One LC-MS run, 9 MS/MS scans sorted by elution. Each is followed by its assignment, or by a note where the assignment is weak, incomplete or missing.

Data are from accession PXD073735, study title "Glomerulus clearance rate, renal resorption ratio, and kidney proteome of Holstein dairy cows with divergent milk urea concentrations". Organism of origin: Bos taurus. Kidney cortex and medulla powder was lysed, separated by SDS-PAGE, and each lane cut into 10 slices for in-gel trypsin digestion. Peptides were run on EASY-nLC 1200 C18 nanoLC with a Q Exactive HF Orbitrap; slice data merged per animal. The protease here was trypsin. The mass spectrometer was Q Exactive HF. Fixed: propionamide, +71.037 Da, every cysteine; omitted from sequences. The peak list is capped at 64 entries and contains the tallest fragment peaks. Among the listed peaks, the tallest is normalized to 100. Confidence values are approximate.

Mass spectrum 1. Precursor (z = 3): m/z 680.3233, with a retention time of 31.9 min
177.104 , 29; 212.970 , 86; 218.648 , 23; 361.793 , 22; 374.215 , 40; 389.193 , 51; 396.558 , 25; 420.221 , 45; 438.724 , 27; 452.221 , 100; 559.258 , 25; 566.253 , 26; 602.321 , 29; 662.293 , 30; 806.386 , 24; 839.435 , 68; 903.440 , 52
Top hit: GFHQLHGVDGSPGM[+15.9949]LDQAR as its M+1 isotope
Estimated confidence: fairly confident
PTMs: oxidation on M14
Elemental formula: C86H132N28O28S
Matched intensity: 70%
Protein: Methyltransferase like 27 (METTL27, A0A3Q1LLI2)
Observed mass: 2037.948 Da (M+1 peak)
Fragment ions: 374.22 -> y3, 602.32 -> y5, 806.39 -> y7, 903.44 -> y8, 452.22 -> y8(2+), 389.19 -> b7(2+), 438.72 -> b8(2+), 839.44 -> y8-CH4SO, 420.22 -> y8-CH4SO(2+), 559.26 -> b11-H2O(2+), 177.10 -> a2

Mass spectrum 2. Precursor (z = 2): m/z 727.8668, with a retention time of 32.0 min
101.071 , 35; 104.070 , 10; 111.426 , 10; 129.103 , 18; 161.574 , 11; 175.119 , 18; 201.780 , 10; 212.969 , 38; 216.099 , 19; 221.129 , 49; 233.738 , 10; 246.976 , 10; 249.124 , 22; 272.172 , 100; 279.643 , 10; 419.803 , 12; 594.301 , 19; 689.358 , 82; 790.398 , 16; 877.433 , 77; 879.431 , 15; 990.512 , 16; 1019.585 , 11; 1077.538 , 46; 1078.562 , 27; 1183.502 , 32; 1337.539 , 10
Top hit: TFQSLSTPQTTSR as its M+1 isotope
Estimated confidence: confident
PTMs: none
Elemental formula: C61H100N18O23
Matched intensity: 54%
Protein: Cilia- and flagella-associated protein 300 (CFAP300, Q2HJH8)
Observed mass: 1453.719 Da (M+1 peak)
Fragment ions: 175.12 -> y1, 689.36 -> y6, 790.40 -> y7, 877.43 -> y8, 990.51 -> y9, 1077.54 -> y10, 249.12 -> b2, 594.30 -> y11-H2O(2+), 221.13 -> a2, 216.10 -> int QS, 101.07 -> imm(Q)

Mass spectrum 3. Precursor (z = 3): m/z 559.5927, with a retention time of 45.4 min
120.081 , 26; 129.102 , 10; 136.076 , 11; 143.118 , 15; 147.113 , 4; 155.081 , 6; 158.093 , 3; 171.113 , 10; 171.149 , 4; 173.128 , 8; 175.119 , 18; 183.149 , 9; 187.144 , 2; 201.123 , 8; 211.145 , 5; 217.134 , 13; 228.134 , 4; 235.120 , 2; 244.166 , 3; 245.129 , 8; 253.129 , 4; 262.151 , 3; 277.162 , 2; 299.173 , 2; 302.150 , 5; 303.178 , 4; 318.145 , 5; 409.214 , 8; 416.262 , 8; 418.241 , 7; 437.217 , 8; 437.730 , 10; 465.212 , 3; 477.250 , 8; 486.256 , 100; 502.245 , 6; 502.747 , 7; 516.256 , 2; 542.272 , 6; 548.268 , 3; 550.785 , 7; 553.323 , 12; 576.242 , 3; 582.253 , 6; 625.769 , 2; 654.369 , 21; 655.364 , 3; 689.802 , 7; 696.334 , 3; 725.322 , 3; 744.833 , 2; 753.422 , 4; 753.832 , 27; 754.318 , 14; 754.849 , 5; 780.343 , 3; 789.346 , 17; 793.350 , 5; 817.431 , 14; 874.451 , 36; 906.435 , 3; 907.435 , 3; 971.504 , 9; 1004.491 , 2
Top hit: VAGAGAVGFGGDYDGVSR plus a sodium ion in place of a proton (+21.982 Da), site not determined
Estimated confidence: fairly confident
Protein: Dipeptidase 1 (DPEP1, Q3SZM7)
Observed mass: 1675.756 Da
Fragment ions: 175.12 -> y1, 262.15 -> y2, 418.24 -> y4, 696.33 -> y6, 576.24 -> y11(2+), 625.77 -> y12(2+), 689.80 -> y14(2+), 725.32 -> y15(2+), 753.83 -> y16(2+), 789.35 -> y17(2+), 171.11 -> b2, 228.13 -> b3, 299.17 -> b4, 158.09 -> y1-NH3, 744.83 -> y16-H2O(2+), 780.34 -> y17-H2O(2+), 143.12 -> a2, 120.08 -> imm(F), 136.08 -> imm(Y)

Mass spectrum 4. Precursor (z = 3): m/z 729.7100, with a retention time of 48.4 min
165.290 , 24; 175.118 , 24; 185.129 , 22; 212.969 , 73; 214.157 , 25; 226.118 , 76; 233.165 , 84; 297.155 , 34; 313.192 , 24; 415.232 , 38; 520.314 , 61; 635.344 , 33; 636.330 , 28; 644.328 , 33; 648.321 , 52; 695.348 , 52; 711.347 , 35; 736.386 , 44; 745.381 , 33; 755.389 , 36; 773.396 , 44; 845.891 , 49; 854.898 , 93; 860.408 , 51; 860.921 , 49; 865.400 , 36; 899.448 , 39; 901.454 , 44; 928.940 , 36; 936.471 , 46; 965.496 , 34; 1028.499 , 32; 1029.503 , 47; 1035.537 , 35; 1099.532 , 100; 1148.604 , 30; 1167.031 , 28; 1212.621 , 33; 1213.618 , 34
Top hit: ANKTVDDTKLAEYTDLM[+15.9949]LK as its M+2 isotope
Estimated confidence: fairly confident
PTMs: oxidation on M17
Elemental formula: C94H157N23O34S
Matched intensity: 34%
Protein: Calbindin (CALB1, P04467)
Observed mass: 2186.108 Da (M+2 peak)
Fragment ions: 520.31 -> y4, 635.34 -> y5, 736.39 -> y6, 899.45 -> y7, 1028.50 -> y8, 1099.53 -> y9, 1212.62 -> y10, 936.47 -> y16(2+), 415.23 -> b4, 1035.54 -> y9-CH4SO, 297.16 -> b3-NH3, 1029.50 -> y8 isotope, 1213.62 -> y10 isotope

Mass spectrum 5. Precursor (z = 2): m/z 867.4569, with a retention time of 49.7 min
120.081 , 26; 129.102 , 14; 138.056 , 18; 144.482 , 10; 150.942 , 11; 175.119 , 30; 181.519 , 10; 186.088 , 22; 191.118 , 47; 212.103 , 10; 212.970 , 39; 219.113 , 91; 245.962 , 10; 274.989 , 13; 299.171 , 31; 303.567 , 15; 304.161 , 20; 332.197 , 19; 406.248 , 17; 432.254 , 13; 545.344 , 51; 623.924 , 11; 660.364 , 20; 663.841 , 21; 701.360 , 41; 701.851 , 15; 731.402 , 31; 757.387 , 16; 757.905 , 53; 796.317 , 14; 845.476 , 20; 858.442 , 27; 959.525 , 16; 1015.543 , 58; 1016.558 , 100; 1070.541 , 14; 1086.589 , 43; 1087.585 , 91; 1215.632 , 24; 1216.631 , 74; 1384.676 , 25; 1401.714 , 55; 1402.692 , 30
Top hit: AFLGQ[+0.9840]EAGNLADLKER as its M+1 isotope
Estimated confidence: tentative
Competing matches: AFLGQEAGNLADLKER as its M+2 isotope, doubtful
Deamidation and a 13C precursor both add about 1 Da.
Protein: SLC3A2 protein (SLC3A2, Q08DL0)
Observed mass: 1732.899 Da (M+1 peak)
Fragment ions, assuming the first: 175.12 -> y1, 304.16 -> y2, 432.25 -> y3, 545.34 -> y4, 660.36 -> y5, 731.40 -> y6, 1015.54 -> y9, 1086.59 -> y10, 1215.63 -> y11, 1401.71 -> y13, 701.36 -> y13(2+), 757.91 -> y14(2+), 219.11 -> b2, 332.20 -> b3, 663.84 -> y12-H2O(2+), 1384.68 -> y13-NH3, 191.12 -> a2, 858.44 -> parent-NH3(2+), 299.17 -> int NLA, 120.08 -> imm(F), 1087.59 -> y10 isotope, 1216.63 -> y11 isotope

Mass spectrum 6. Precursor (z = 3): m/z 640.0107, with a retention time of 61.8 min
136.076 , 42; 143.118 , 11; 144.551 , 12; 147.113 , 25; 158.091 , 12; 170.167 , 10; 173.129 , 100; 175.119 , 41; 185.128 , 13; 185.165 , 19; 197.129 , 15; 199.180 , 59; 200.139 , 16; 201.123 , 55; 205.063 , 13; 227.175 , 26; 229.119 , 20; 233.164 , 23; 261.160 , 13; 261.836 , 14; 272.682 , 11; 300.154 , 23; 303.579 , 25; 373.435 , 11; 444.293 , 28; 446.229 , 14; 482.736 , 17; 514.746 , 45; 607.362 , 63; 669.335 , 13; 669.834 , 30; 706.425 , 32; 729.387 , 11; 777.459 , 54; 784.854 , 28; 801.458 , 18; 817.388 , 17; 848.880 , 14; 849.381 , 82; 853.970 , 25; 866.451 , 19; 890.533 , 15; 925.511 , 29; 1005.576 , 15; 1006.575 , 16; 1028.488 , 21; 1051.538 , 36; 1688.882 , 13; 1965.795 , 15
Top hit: M[+15.9949]GGQKPNLADLAVYGVLR
Estimated confidence: fairly confident
PTMs: oxidation on M1
Elemental formula: C84H140N24O25S
Matched intensity: 33%
Protein: Prostaglandin E synthase 2 (PTGES2, Q66LN0)
Observed mass: 1917.010 Da
Peptide ends: one end was not made by the enzyme
Fragment ions: 175.12 -> y1, 444.29 -> y4, 607.36 -> y5, 706.43 -> y6, 777.46 -> y7, 890.53 -> y8, 1005.58 -> y9, 205.06 -> b2, 1028.49 -> b10, 514.75 -> b10(2+), 158.09 -> y1-NH3, 300.15 -> int LAD, 136.08 -> imm(Y), 1006.58 -> y9 isotope

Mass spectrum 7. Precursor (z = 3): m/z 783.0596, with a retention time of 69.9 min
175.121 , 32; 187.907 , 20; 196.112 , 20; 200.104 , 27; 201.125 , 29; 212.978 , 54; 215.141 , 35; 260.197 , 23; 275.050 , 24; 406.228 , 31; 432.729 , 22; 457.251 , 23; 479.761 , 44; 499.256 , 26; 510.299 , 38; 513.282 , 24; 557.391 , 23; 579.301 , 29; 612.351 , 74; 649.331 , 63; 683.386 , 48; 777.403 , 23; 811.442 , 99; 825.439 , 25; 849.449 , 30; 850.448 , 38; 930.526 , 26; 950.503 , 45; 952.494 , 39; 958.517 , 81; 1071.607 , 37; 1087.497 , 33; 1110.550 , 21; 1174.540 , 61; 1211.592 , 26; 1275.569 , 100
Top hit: GRGELVAQFLTSDM[+15.9949]DSLSYLK as its M+1 isotope
Estimated confidence: confident
PTMs: oxidation on M14
Elemental formula: C102H164N26O35S
Matched intensity: 62%
Observed mass: 2346.157 Da (M+1 peak)
Fragment ions: 260.20 -> y2, 510.30 -> y4, 825.44 -> y7, 1087.50 -> y9, 1174.54 -> y10, 1275.57 -> y11, 513.28 -> b5, 612.35 -> b6, 683.39 -> b7, 811.44 -> b8, 406.23 -> b8(2+), 958.52 -> b9, 479.76 -> b9(2+), 1071.61 -> b10, 1211.59 -> y11-CH4SO, 930.53 -> a9, 200.10 -> int AQ, 201.13 -> int SL, 215.14 -> int LT

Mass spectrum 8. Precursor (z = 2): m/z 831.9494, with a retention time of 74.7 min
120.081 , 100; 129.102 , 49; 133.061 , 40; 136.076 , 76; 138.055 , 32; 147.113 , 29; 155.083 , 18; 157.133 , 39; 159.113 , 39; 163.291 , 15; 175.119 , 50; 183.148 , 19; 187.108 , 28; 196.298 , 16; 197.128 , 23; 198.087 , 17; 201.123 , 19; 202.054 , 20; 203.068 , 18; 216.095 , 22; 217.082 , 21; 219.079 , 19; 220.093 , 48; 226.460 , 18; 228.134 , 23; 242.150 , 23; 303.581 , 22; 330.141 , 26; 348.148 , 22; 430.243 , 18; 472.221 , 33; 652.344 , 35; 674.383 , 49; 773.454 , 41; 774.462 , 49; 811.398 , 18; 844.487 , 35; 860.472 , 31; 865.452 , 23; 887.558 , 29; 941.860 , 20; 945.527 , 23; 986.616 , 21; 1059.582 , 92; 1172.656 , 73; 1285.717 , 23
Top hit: AM[+15.9949]GTLLNTAVSEIIGR as its M+1 isotope
Estimated confidence: confident
PTMs: oxidation on M2
Elemental formula: C70H124N20O24S
Matched intensity: 32%
Protein: Centromere/kinetochore protein zw10 homolog (ZW10, A0AAF6DLP6)
Observed mass: 1661.884 Da (M+1 peak)
Fragment ions: 175.12 -> y1, 674.38 -> y6, 773.45 -> y7, 844.49 -> y8, 945.53 -> y9, 1059.58 -> y10, 1172.66 -> y11, 219.08 -> b2, 155.08 -> b2-CH4SO, 472.22 -> b5-H2O, 774.46 -> y7 isotope

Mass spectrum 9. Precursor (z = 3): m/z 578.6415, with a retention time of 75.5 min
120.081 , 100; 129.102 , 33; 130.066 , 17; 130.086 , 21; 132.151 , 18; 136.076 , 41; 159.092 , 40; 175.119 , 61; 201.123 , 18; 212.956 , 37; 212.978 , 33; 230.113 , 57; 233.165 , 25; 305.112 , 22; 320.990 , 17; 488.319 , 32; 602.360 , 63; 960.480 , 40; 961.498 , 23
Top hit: TQLGLIM[+15.9949]DGWNSLIR as its M+1 isotope
Estimated confidence: fairly confident
PTMs: oxidation on M7
Elemental formula: C76H125N21O23S
Matched intensity: 39%
Protein: Phosphatidylinositol-3-phosphatase SAC1 (SACM1L, A6QL88)
Observed mass: 1732.903 Da (M+1 peak)
Fragment ions: 175.12 -> y1, 488.32 -> y4, 602.36 -> y5, 230.11 -> b2, 201.12 -> int SL, 159.09 -> imm(W)